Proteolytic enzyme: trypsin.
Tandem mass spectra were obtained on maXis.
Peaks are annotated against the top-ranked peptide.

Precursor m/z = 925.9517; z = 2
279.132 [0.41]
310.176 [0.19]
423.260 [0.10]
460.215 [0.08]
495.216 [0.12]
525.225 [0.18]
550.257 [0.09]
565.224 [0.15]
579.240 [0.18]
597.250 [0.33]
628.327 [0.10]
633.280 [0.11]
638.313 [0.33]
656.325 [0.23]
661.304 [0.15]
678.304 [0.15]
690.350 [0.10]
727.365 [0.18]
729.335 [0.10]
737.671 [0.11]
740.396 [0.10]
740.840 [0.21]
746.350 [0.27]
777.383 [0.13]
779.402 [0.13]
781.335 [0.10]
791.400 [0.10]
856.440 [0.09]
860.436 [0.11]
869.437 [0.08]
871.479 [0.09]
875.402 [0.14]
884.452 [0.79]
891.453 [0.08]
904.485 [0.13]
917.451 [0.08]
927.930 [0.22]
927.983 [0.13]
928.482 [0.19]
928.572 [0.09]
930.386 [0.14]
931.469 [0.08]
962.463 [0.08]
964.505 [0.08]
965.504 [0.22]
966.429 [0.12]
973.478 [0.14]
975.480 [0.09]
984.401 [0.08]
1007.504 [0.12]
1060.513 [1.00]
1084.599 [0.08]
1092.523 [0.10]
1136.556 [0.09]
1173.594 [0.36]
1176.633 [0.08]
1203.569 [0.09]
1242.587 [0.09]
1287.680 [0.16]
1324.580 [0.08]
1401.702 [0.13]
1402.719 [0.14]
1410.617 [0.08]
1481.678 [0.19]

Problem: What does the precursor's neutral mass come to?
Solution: Taking the proton mass 1.00728 off the m/z and then multiplying by 2 gives 1849.889 Da.

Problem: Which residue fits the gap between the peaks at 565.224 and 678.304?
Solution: The peaks are 113.080 apart, matching leucine or isoleucine (L/I) with residue mass 113.084.

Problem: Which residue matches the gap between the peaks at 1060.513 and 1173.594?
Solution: The peaks are 113.081 apart, matching leucine or isoleucine (L/I) with residue mass 113.084.

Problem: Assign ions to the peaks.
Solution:
310.176,y2
423.260,y3
565.224,b5
678.304,b6
729.335,y5-17
746.350,y5
791.400,b7
973.478,y7
1060.513,y8
1173.594,y9
1401.702,y11
1410.617,b12-18

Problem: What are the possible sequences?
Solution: FSSQDLISNLC[+57.0215]YIYK, 0.99

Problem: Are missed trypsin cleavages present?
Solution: No site was missed.